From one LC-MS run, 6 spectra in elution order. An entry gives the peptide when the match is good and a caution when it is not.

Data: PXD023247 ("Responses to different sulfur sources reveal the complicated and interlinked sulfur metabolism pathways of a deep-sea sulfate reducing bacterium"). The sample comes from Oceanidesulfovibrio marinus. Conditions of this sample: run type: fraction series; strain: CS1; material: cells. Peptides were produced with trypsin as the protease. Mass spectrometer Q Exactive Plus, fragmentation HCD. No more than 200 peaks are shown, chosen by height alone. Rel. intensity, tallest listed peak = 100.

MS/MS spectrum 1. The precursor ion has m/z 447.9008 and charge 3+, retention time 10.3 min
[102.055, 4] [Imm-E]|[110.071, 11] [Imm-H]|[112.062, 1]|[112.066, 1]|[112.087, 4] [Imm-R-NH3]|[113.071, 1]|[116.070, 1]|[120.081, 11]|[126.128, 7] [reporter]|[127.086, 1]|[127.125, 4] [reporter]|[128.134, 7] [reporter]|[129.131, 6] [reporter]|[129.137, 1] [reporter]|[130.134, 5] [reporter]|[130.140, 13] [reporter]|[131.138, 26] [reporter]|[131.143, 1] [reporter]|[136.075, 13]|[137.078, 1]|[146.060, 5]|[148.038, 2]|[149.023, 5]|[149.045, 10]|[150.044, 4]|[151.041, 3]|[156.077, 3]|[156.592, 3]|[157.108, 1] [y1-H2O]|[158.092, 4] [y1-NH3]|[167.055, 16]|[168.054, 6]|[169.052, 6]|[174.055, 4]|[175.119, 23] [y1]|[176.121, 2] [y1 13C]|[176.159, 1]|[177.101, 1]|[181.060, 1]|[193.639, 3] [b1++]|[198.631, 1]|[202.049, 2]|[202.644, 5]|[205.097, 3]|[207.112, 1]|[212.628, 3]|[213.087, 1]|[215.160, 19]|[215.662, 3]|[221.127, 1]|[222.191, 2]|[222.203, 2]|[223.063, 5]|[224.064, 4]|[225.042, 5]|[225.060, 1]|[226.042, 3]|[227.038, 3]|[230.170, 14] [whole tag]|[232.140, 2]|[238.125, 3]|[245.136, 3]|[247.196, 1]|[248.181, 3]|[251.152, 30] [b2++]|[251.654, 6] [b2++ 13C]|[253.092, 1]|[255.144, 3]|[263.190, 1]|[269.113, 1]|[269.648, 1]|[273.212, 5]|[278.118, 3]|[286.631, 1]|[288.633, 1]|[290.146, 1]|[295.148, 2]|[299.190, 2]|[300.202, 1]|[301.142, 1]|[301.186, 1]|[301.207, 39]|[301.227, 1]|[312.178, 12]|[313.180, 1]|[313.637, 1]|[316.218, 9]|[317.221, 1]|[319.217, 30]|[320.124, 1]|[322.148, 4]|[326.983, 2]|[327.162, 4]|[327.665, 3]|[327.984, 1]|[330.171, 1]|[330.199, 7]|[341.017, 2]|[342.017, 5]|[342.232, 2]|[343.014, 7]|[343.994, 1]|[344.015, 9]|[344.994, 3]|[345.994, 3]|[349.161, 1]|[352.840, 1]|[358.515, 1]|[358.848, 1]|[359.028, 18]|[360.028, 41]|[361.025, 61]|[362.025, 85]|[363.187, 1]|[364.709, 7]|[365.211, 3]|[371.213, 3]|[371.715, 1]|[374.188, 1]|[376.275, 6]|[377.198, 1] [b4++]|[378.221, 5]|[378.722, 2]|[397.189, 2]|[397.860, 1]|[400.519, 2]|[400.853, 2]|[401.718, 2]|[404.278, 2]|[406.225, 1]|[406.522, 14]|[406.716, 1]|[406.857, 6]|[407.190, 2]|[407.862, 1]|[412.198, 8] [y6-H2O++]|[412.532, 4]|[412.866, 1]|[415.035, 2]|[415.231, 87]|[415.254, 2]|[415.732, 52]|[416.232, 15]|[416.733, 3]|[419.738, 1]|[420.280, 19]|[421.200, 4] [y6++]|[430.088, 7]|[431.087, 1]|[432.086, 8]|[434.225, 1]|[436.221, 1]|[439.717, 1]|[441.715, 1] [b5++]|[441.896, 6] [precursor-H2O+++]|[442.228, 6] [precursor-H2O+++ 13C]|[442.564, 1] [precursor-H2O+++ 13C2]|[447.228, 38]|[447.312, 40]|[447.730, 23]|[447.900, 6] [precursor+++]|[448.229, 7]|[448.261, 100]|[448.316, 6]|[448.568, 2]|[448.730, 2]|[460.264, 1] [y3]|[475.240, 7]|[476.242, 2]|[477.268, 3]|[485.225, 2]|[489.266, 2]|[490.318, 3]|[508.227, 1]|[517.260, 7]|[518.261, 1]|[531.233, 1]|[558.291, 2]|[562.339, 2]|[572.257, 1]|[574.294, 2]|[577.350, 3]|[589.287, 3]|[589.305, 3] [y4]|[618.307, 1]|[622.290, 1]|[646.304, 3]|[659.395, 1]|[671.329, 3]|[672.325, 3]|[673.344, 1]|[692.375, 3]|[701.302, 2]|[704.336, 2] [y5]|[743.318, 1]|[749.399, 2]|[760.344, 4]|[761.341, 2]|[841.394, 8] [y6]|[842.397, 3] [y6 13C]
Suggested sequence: [+229.1629]-RN[+0.9840]HDEWVR
Confidence: speculative
Close rivals: none

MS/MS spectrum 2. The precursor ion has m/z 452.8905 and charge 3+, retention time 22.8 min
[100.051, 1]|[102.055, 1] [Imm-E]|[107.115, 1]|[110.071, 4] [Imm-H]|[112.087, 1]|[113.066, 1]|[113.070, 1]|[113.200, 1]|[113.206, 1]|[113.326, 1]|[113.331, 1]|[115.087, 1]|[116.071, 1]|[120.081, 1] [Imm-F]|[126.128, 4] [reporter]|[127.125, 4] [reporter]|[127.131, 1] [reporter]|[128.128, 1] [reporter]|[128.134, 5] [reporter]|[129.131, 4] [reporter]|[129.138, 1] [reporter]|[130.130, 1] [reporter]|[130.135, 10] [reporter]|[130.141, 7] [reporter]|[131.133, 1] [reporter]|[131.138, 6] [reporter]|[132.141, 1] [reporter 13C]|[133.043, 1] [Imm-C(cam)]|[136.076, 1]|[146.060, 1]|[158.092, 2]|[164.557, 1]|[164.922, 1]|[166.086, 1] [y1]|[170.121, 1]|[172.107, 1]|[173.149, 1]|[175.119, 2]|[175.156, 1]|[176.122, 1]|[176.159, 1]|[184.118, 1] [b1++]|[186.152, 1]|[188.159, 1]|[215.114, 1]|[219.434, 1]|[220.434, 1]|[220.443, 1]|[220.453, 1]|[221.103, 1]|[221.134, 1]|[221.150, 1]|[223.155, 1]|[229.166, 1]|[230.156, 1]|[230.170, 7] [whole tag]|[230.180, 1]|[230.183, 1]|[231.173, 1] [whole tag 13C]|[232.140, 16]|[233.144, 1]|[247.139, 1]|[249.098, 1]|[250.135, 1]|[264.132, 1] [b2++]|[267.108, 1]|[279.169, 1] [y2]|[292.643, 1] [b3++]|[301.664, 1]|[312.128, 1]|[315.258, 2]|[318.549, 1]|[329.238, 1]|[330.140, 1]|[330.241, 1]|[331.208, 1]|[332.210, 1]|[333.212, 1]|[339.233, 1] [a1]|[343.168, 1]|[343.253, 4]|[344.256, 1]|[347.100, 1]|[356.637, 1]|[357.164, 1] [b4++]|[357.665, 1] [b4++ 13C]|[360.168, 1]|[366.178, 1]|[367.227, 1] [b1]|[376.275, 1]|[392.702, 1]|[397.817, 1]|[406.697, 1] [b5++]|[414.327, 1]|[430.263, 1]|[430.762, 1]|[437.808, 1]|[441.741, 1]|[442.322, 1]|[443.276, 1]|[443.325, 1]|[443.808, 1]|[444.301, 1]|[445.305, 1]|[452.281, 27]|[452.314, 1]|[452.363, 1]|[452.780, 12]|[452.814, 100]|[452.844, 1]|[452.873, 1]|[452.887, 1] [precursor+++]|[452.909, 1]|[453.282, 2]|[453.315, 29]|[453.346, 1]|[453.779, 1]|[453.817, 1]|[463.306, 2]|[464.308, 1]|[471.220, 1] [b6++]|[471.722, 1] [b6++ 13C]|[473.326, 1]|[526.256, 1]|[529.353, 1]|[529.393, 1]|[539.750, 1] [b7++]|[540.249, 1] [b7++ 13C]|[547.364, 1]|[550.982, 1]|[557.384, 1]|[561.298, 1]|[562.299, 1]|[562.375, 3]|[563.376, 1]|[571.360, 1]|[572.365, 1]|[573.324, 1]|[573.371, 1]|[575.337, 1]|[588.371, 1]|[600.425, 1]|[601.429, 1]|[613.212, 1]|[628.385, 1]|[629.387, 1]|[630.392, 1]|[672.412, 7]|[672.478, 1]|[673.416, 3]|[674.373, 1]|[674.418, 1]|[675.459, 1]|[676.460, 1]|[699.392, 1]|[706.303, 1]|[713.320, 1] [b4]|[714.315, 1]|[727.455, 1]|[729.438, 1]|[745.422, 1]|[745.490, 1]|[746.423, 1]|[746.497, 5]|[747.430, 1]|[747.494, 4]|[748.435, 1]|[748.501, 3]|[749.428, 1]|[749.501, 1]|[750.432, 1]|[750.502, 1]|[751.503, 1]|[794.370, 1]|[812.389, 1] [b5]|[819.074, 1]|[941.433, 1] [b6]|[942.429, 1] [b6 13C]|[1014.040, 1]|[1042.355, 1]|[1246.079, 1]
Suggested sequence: [+229.1629]-HC[+57.0215]GEVEHIF
Confidence: good
Close rivals: none

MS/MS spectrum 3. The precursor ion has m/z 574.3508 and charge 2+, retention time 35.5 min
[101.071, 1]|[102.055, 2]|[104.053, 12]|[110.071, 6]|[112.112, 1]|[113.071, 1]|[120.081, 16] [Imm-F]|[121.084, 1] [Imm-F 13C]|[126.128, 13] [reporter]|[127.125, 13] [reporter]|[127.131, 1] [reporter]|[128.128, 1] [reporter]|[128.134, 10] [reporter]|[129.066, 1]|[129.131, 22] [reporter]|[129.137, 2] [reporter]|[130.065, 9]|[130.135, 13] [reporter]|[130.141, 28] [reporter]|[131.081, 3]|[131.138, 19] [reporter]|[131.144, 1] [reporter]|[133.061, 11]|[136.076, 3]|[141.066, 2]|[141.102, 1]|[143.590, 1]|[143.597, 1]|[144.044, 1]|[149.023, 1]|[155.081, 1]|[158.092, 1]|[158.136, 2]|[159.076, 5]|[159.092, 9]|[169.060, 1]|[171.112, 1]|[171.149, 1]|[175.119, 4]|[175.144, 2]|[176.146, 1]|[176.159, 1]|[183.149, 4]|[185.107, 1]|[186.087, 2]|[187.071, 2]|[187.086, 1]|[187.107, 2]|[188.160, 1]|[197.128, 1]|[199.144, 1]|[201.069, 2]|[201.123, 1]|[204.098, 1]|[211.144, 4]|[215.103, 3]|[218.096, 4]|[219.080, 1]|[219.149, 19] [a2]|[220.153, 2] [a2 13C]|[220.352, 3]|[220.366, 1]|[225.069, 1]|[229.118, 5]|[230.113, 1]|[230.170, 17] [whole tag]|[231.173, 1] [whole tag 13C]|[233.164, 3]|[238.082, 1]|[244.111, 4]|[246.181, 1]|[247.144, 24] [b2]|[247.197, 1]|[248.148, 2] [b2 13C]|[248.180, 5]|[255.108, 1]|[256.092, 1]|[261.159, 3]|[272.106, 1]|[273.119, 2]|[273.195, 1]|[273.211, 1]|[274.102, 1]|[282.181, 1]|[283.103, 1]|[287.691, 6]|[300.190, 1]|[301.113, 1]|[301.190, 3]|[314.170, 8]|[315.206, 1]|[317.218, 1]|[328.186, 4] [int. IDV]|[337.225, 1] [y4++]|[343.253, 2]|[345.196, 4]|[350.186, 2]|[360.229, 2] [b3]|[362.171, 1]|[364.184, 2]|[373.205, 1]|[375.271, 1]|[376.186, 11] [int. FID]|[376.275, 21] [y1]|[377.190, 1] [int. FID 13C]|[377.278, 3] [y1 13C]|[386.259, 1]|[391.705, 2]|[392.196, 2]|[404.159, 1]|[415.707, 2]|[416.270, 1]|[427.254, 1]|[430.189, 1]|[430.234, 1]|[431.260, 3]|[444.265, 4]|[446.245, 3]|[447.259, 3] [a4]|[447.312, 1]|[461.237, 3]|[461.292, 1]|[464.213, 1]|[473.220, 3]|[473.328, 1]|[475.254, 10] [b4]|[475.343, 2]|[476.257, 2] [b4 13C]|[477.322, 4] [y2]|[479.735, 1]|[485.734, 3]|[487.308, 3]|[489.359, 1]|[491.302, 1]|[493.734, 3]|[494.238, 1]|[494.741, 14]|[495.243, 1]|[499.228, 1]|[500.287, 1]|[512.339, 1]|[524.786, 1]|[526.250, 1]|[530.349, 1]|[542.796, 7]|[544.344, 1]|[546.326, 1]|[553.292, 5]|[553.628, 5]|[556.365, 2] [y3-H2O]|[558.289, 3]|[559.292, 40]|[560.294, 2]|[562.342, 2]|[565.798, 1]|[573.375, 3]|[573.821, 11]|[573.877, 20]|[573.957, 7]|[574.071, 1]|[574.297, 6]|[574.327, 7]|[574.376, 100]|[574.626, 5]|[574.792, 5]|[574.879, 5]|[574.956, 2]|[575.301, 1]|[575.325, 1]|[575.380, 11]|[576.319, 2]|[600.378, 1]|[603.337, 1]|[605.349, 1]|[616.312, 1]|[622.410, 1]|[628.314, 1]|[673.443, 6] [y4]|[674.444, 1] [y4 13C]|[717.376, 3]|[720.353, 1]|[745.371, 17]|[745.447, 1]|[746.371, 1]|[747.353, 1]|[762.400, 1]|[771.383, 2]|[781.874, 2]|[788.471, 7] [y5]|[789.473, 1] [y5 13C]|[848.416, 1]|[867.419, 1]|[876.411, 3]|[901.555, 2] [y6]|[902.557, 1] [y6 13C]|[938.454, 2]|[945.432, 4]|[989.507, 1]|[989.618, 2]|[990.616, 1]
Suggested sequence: VFIDVPTK[+229.1629]
Confidence: good
Close rivals: none

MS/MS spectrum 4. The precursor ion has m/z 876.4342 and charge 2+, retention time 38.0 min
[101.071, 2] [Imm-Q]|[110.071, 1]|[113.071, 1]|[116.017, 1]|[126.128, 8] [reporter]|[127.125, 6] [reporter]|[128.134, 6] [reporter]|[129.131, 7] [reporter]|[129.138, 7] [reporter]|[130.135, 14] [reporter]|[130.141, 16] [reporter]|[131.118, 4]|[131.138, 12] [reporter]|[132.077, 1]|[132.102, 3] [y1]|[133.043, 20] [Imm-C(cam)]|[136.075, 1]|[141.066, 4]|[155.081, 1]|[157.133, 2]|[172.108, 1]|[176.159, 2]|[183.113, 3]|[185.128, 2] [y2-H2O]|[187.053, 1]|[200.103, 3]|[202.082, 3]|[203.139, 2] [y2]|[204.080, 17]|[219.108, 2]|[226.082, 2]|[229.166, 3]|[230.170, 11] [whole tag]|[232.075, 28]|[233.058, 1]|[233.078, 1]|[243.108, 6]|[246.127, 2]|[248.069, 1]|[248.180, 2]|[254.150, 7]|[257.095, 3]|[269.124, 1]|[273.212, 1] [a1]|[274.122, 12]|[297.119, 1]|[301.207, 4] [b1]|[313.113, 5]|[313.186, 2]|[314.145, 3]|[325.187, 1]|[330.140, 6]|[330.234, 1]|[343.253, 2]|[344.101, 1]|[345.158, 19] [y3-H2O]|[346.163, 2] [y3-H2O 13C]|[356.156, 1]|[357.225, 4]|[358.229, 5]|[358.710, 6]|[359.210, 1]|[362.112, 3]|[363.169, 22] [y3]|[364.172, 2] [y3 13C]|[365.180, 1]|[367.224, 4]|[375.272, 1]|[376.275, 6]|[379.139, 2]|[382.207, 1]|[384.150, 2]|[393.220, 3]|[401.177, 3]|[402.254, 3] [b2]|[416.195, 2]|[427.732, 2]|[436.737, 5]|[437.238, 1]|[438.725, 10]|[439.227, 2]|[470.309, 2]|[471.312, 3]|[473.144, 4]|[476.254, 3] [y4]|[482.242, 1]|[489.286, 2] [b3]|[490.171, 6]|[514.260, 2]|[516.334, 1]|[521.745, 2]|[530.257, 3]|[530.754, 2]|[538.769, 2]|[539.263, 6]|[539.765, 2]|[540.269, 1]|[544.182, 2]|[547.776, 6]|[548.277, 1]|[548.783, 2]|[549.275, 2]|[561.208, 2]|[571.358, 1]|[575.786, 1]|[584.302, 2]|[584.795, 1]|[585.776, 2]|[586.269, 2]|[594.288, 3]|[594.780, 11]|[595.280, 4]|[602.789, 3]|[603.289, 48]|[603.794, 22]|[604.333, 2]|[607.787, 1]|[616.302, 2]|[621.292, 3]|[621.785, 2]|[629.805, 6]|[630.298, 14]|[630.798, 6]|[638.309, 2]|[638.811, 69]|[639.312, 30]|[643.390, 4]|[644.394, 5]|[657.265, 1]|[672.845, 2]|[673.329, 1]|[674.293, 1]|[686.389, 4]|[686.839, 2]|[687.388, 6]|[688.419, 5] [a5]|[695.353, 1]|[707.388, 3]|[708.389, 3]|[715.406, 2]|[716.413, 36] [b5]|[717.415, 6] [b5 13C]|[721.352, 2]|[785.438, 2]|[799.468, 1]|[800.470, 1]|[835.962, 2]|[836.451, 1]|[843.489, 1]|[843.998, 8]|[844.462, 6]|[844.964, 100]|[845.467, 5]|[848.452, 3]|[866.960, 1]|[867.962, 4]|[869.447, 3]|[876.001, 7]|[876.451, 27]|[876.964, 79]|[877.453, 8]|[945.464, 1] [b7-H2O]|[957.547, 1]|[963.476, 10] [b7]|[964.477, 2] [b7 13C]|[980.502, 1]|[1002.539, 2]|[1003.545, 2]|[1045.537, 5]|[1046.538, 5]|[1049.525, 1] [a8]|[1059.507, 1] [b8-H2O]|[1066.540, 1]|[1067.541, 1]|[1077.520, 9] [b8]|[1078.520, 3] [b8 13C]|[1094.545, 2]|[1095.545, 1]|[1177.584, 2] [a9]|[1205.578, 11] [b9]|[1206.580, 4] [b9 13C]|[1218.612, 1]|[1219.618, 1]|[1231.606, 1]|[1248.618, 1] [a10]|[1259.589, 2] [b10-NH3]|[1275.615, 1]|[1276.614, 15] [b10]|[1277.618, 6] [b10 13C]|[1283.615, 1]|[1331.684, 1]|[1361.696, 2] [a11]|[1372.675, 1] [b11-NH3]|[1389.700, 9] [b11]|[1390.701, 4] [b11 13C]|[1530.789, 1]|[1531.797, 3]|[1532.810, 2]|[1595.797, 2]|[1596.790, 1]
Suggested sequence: [+229.1629]-ATSNIC[+57.0215]SNQALC[+57.0215]AL
Confidence: firm
Close rivals: none

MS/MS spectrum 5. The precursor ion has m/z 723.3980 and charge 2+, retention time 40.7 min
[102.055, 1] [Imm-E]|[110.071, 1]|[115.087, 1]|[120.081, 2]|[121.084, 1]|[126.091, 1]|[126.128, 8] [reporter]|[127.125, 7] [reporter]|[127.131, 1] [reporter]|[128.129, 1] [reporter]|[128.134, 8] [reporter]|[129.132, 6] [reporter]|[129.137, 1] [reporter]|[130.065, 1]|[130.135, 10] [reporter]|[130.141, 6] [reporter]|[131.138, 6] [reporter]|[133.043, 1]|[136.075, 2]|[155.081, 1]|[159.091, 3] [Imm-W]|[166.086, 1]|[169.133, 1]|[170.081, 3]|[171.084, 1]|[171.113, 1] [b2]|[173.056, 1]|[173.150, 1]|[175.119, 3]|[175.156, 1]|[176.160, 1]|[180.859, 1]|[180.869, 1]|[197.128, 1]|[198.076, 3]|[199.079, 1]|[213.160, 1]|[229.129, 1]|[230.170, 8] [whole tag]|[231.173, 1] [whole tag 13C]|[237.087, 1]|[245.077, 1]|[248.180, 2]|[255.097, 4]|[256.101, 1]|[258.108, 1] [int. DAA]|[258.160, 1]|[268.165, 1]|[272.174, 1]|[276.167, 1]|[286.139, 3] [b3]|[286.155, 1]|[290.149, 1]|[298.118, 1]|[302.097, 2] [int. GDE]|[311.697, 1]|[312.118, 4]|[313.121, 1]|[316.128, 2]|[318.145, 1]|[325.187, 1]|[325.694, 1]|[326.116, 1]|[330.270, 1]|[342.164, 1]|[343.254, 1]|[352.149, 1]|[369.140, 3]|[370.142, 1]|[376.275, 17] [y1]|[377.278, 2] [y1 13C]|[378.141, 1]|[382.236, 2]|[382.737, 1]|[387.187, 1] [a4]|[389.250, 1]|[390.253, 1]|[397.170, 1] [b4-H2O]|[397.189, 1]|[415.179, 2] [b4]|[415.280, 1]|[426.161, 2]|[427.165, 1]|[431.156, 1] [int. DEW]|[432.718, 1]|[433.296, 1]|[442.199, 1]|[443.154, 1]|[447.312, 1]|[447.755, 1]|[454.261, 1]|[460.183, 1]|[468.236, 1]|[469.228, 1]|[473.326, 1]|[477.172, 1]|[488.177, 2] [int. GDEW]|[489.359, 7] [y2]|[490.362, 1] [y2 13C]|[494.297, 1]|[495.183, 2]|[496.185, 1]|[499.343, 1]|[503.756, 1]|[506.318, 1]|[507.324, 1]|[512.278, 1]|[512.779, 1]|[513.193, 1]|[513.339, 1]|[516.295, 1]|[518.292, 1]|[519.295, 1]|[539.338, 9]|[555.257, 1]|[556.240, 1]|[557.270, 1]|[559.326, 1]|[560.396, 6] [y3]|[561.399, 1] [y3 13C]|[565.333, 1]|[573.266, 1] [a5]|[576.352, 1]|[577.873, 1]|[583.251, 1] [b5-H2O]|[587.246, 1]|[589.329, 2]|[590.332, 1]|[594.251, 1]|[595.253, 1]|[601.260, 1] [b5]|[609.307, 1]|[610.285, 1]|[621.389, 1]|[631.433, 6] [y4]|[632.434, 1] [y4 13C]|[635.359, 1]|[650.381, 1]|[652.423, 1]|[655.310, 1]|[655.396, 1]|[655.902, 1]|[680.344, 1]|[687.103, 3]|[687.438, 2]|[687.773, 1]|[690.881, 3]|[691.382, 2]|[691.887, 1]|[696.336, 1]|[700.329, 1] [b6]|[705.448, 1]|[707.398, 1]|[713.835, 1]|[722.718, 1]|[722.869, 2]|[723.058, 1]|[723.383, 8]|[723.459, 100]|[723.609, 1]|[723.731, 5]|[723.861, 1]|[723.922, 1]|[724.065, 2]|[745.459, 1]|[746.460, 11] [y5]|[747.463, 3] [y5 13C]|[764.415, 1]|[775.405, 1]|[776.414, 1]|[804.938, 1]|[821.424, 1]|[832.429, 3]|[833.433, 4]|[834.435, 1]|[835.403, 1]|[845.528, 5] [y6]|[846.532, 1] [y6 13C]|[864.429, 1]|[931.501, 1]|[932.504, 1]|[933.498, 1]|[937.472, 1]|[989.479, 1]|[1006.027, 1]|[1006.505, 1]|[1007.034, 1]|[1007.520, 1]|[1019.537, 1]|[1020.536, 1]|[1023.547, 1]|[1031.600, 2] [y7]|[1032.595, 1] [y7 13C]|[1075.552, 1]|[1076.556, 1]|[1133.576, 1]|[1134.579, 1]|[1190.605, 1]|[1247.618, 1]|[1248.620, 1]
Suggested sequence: IGDEWVDAALK[+229.1629]
Confidence: firm
Close rivals: none

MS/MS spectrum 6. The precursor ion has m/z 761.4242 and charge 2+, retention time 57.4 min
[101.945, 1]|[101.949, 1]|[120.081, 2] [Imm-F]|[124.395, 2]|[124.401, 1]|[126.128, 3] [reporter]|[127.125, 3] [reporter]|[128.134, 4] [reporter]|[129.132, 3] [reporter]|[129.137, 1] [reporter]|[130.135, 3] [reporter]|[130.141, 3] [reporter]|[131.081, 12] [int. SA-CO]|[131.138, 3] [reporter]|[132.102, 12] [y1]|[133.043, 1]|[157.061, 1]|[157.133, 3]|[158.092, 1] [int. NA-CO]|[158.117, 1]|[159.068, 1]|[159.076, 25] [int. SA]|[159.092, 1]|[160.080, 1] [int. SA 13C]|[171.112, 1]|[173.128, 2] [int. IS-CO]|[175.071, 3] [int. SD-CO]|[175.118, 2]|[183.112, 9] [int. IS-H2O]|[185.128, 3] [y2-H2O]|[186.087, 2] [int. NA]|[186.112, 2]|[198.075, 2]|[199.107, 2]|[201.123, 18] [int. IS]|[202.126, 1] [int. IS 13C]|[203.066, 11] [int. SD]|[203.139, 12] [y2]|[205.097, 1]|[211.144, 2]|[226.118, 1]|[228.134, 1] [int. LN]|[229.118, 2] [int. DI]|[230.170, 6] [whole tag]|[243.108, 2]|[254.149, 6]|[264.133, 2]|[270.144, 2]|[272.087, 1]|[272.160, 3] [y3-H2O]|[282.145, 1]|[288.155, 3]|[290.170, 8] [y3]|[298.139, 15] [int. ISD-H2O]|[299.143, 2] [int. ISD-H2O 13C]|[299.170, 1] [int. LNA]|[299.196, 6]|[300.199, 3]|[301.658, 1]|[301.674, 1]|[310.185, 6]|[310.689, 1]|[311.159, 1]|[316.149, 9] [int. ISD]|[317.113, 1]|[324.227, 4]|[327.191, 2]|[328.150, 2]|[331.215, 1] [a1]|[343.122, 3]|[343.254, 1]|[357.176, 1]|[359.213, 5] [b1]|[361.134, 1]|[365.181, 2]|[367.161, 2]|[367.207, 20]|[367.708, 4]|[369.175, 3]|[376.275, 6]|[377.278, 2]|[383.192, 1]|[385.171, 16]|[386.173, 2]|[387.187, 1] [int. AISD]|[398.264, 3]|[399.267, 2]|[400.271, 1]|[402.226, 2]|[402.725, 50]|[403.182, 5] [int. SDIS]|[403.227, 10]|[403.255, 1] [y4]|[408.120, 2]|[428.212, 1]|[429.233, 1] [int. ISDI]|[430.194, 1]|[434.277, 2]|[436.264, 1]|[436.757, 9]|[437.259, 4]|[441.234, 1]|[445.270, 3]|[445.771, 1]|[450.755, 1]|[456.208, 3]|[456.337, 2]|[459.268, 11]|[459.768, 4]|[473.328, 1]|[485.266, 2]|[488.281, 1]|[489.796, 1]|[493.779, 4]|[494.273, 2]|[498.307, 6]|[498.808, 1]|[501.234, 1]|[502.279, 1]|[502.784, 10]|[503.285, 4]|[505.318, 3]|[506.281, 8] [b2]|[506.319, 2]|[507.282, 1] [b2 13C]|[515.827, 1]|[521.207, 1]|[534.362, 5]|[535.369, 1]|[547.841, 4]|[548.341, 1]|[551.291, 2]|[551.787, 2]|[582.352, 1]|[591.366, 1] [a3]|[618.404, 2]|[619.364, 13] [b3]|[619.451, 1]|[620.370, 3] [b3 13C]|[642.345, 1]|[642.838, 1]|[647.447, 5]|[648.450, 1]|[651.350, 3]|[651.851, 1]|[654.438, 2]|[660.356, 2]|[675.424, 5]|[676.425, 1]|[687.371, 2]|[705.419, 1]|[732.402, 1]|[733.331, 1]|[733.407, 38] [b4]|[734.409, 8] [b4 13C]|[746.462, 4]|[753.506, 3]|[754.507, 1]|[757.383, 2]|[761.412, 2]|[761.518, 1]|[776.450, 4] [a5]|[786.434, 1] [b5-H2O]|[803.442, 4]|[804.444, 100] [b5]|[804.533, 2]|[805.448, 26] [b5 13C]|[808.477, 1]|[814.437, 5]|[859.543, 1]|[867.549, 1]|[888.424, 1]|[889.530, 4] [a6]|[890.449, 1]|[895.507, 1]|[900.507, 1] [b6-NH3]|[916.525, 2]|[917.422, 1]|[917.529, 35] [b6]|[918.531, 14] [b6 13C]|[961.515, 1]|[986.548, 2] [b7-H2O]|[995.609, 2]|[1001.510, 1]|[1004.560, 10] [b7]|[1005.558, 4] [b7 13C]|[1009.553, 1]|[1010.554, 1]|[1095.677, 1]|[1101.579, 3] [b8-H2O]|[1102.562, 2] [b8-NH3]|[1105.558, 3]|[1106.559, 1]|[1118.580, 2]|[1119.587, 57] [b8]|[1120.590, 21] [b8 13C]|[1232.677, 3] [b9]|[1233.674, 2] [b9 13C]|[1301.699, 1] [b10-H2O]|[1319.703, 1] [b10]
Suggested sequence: [+229.1629]-EFLNAISDISAL
Confidence: firm
Close rivals: none